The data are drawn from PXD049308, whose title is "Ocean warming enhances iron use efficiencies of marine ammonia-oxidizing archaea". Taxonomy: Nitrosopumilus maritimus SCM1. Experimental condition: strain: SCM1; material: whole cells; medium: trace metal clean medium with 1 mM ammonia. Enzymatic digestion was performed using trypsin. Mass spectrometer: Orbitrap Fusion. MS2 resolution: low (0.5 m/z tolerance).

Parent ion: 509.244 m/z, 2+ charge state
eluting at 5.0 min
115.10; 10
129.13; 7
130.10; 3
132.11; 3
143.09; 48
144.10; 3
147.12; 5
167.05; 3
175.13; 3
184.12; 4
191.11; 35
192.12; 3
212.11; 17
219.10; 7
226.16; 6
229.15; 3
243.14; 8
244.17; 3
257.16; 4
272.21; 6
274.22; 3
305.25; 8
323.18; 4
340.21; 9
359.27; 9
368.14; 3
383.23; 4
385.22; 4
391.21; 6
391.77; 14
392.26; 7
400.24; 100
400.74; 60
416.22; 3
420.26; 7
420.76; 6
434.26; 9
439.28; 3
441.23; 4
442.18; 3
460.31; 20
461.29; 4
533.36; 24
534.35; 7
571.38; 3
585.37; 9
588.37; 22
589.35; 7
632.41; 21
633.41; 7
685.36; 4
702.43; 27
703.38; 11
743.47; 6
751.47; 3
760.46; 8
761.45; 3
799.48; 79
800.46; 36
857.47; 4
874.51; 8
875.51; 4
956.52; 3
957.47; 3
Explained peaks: y1 at 175.13, a2 at 191.11, b2 at 219.10, y2 at 272.21, y3 at 359.27, y7++ at 400.24, y4 at 460.31, y4 13C at 461.29, y5-NH3 at 571.38, y5 at 588.37, y5 13C at 589.35, y6-NH3 at 685.36, y6 at 702.43, y6 13C at 703.38, y7 at 799.48, y7 13C at 800.46
Potential peptides: {"SMPNQTSPR": "confident, 99%"}
Elemental formula: C40H68N14O15S | Calculated monoisotopic mass: 1016.4709 Da | Explained intensity: 49% | Backbone bonds with an ion: 7 of 8 | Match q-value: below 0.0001 | Neutral mass: 1016.473 Da | Order taken from the database: S1-M2